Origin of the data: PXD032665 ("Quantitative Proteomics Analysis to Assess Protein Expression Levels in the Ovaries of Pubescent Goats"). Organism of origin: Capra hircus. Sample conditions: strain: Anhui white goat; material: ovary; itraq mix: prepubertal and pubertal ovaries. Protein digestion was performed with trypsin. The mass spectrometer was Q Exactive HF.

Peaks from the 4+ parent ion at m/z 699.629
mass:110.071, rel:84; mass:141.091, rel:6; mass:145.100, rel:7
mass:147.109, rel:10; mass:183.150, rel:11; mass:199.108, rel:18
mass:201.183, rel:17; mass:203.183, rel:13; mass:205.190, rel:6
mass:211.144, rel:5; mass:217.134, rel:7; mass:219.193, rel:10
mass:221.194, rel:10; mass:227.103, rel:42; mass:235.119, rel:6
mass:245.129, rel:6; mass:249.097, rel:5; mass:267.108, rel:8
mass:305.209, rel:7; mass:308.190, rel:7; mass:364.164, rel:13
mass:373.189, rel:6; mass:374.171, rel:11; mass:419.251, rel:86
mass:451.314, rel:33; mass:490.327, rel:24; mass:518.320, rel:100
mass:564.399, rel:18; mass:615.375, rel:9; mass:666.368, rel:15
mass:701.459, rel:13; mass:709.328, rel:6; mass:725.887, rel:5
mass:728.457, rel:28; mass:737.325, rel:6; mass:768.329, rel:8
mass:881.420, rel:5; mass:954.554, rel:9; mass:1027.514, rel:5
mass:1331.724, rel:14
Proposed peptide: [iTRAQ8plex]-NVPLPEFPEHPFQEEHLK[iTRAQ8plex] (very strong)
Formula: C116[13C]14H195N31[15N]2O35; Calculated mass: 2794.4904 Da; Matched intensity: 83%; Protein: Insulin-degrading enzyme (IDE, A0A452EWG8); Protein positions: 282-299; Precursor neutral mass: 2794.487 Da; Order not fixed by the main ion series: P5-E6, F7-H10, P11-E15
Assignments: 518.32 b2, 419.25 b1, 110.07 imm. H, 227.10 int(PE), 451.31 y1, 728.46 b4, 490.33 a2, 199.11 int(PE-CO), 564.40 y2, 666.37 y8²⁺, 1331.72 y8, 701.46 y3, 374.17 int(PEF), 183.15 int(PL-CO), 954.55 b6, 615.38 b3, 267.11 int(EH), 768.33 int(PFQEEH), 217.13 int(FP-CO), 305.21 intact tag, 737.33 int(PEFPEH), 235.12 int(HP), 245.13 int(FP), 249.10 int(EH-H2O), 211.14 int(PL), 725.89 y9-H2O²⁺